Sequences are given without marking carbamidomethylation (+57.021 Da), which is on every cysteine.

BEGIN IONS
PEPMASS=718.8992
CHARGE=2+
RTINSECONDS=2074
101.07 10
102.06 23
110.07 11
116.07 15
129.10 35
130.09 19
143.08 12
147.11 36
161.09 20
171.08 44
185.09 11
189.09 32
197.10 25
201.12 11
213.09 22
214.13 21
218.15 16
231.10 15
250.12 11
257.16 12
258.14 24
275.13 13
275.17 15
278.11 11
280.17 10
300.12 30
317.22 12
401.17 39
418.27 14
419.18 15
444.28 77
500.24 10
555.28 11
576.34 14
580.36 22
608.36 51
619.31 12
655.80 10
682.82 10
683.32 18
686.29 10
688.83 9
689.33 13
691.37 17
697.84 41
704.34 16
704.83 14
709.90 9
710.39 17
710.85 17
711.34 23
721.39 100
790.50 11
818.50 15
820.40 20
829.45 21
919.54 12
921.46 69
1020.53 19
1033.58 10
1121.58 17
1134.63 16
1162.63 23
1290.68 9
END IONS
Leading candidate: GRPTPVPLTNEQK (confidence 99%)
Molecular formula: C62H105N19O20 | Theoretical neutral mass: 1435.7783 Da | Error: +3.8 ppm | Share of listed intensity explained: 32% | Bond coverage: 7 of 12 | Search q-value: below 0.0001 | Species: Candida albicans | Measured neutral mass: 1435.784 Da | Residues whose order the peaks leave open: G1-R2, P3-V6, P7-L8
Annotated peaks: 101.07: Imm-Q; 102.06: Imm-E; 129.10: y1-H2O; 130.09: y1-NH3; 147.11: y1; 197.10: b2-NH3; 214.13: b2; 257.16: y2-H2O; 258.14: y2-NH3; 275.17: y2; 555.28: internal-PLTNE; 608.36: b6; 619.31: y5; 709.90: prec-H2O++; 710.39: prec-NH3++; 790.50: a8; 818.50: b8; 829.45: y7; 919.54: b9; 1033.58: b10; 1134.63: a11; 1162.63: b11; 1290.68: b12
Likely interfering peptide: STETVTEDSATVAK, charge 2, m/z 719.85; its peaks: 189.09: b2; 218.15: y2; 317.22: y3; 418.27: y4; 419.18: b4; 576.34: y6; 691.37: y7; 820.40: y8; 921.46: y9; 1020.53: y10; 1121.58: y11

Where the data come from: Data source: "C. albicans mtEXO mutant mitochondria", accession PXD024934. Organism of origin: Candida albicans. Sample conditions: material: isolated mitochondria; extract: FASP trypsin digest. The sample was digested using trypsin. Acquired on LTQ Orbitrap Elite with HCD.